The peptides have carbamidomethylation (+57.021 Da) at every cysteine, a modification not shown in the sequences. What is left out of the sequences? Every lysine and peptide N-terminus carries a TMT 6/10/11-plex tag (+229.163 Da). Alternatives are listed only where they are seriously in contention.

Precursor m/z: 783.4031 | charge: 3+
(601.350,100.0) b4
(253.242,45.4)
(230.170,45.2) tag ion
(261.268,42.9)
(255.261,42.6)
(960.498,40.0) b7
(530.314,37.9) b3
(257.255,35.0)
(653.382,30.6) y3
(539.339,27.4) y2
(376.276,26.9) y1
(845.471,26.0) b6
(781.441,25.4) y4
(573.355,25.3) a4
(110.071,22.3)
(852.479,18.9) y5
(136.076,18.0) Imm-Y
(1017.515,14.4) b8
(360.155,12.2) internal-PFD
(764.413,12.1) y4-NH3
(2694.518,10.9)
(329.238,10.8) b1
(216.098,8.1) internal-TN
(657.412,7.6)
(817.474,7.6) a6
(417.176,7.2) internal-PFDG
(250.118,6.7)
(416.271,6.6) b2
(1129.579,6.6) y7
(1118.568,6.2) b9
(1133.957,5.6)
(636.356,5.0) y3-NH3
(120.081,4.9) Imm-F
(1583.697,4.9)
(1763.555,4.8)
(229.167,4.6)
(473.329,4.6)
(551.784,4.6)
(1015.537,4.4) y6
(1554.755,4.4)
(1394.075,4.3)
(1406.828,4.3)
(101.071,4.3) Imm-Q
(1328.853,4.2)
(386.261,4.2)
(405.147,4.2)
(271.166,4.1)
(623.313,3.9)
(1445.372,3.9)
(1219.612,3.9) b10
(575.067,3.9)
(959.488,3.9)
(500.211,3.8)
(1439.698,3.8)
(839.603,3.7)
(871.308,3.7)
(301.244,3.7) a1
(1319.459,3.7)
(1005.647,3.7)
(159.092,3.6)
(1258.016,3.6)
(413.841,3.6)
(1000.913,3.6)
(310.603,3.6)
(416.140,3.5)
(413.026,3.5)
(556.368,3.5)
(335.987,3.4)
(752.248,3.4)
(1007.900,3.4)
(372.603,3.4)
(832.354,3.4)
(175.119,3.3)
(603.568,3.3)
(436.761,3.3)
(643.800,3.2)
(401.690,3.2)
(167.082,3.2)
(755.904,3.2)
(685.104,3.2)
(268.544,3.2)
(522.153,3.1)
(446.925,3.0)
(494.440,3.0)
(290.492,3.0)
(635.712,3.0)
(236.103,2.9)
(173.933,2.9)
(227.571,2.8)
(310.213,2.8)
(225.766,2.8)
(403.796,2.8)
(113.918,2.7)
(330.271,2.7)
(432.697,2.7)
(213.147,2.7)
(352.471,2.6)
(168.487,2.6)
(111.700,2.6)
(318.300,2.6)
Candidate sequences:
1) VSNAPFDGTTNYAQNYK (near certain, 99%)
Backbone bonds with an ion: 15 of 16
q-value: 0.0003
Protein's organism: Mytilus galloprovincialis
Measured neutral mass: 2347.187 Da
Residues whose order the peaks leave open: P5-F6

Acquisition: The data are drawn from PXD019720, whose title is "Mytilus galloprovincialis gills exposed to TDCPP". The sample originates from Mytilus galloprovincialis. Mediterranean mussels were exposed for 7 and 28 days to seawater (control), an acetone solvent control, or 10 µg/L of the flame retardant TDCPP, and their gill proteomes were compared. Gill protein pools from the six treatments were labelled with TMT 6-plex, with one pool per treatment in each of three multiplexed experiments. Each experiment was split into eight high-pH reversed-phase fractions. The sample: run type: fraction series; material: gills; mixed conditions: control, solvent control (acetone) and TDCPP 10 µg/L at 7 and 28 days; extract: high pH reversed-phase peptide fraction; fraction: fraction 5. Protease: trypsin. Data acquired on LTQ Orbitrap Elite.